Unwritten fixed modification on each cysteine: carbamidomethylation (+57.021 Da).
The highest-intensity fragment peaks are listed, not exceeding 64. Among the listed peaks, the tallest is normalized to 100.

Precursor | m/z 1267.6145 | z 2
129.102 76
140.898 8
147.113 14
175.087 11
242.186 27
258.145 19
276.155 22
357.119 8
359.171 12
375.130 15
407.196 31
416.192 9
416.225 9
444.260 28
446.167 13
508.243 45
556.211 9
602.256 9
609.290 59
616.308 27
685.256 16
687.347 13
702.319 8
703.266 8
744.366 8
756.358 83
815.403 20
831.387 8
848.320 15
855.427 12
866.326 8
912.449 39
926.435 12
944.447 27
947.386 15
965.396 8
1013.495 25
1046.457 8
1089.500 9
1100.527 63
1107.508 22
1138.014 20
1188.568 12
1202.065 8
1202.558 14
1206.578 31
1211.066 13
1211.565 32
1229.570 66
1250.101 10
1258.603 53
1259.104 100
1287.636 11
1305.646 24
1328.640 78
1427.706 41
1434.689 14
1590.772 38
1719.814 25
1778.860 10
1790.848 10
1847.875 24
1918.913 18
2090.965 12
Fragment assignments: 129.102 = y1-H2O, 147.113 = y1, 242.186 = b2, 258.145 = y2-H2O, 276.155 = y2, 375.130 = int. W(ox)GD, 407.196 = y3, 444.260 = b3, 446.167 = int. W(ox)GDA, 508.243 = y4, 609.290 = y5, 616.308 = b5, 687.347 = b6, 744.366 = b7, 756.358 = y6, 815.403 = b8, 831.387 = b16-H2O^2, 855.427 = y7, 912.449 = y8, 926.435 = b9-H2O, 944.447 = b9, 1013.495 = y9, 1089.500 = b10-H2O, 1100.527 = y10, 1107.508 = b10, 1138.014 = y21-H2O^2, 1188.568 = b11-H2O, 1202.065 = y22-H2O^2, 1202.558 = y22-NH3^2, 1206.578 = b11, 1211.066 = y22^2, 1211.565 = y11-H2O, 1229.570 = y11, 1258.603 = precursor-H2O^2, 1259.104 = precursor-NH3^2, 1287.636 = b12-H2O, 1305.646 = b12, 1328.640 = y12, 1427.706 = y13, 1434.689 = b13, 1590.772 = y14, 1719.814 = y15, 1778.860 = b17, 1790.848 = y16, 1847.875 = y17, 1918.913 = y18, 2090.965 = y20
Peptide candidates:
1) IKW(ox)GDAGAEYVVESTGVFTTMEK (90%)
Modified residues: oxidation on W3
Chemical formula: C113H172N26O38S
Matched intensity: 89%
Protein match: Glyceraldehyde-3-phosphate dehydrogenase (GAPDH, P04406)
Location: 85-107
Organism: Homo sapiens
Neutral mass: 2533.214 Da
Residues whose order the peaks leave open: G4-D5

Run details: The material is from Homo sapiens. Sample conditions: material: right atrium biopsy; clinical group: mitral valve regurgitation; fraction: 8. The proteins had been digested by trypsin. The peptide ions were fragmented by HCD; the mass spectrometer was Q Exactive.